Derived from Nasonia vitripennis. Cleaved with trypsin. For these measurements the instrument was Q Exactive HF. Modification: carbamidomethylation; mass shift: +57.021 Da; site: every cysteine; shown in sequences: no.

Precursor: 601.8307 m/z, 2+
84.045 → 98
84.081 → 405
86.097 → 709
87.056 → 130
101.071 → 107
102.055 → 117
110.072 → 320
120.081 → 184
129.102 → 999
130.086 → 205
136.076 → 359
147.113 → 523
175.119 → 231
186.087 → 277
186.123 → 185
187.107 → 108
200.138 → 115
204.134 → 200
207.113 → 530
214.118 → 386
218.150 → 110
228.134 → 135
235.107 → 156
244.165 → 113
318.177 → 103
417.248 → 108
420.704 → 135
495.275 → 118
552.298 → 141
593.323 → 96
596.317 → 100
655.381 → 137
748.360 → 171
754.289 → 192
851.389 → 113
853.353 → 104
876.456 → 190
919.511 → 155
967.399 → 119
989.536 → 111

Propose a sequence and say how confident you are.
{"VNLKEQWTGK": "99%"}

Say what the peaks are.
147.113	y1 +K
204.134	y2 +G
748.360	y6
876.456	y7 +K
989.536	y8 +L
495.275	y8^2
552.298	y9^2 +N
214.118	b2 +VN
129.102	y1-H2O
130.086	y1-NH3
187.107	y2-NH3
186.123	a2
593.323	precursor-NH3^2
84.045	imm E-H2O
84.081	imm K-NH3
86.097	imm L/I
87.056	imm N
101.071	imm Q
102.055	imm E